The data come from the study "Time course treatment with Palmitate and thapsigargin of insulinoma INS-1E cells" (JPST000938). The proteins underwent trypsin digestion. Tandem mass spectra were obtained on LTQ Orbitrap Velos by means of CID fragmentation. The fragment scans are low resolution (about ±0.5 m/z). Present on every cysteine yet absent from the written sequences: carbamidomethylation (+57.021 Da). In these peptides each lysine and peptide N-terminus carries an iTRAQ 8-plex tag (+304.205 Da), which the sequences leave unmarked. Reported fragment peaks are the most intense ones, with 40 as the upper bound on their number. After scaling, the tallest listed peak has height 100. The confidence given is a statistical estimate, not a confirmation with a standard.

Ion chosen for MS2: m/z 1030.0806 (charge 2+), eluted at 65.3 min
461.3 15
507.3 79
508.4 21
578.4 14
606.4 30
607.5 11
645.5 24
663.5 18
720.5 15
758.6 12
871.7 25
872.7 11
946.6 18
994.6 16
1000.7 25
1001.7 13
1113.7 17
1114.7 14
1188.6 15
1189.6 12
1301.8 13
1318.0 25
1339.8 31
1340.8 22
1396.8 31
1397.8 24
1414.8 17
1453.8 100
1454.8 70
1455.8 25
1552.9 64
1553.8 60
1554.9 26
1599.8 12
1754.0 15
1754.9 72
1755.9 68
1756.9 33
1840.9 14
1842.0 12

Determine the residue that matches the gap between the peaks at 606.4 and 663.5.
The match is glycine (G): gap 57.1, residue mass 57.0.

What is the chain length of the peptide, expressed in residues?
Its length is 17 residues.

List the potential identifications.
* W(+15.99)VGGPEIELIAIATGGR (strong, 90%)

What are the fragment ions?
{"1453.8": "y15+", "507.3": "b1+", "1454.8": "y15+ isotope", "1552.9": "y16+", "1553.8": "y16+ isotope", "1396.8": "y14+", "1339.8": "y13+", "606.4": "b2+", "1000.7": "y10+", "871.7": "y9+", "1397.8": "y14+ isotope", "645.5": "y7+ or b3-H2O+", "1340.8": "y13+ isotope", "508.4": "b1+ isotope", "946.6": "b6+", "663.5": "b3+", "1113.7": "y11+", "1414.8": "b10+", "720.5": "b4+", "1188.6": "b8+", "461.3": "y5+", "1114.7": "y11+ isotope", "578.4": "a2+", "1301.8": "b9+", "1001.7": "y10+ isotope", "1189.6": "b8+ isotope", "758.6": "y8+", "872.7": "y9+ isotope", "607.5": "b2+ isotope"}

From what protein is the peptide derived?
T-complex protein 1 subunit epsilon (Cct5, Q68FQ0, Rattus norvegicus), residues 324 to 340.

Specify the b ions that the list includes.
b1, b2, b3, b4, b6, b8, b9 and b10.

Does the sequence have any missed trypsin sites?
No.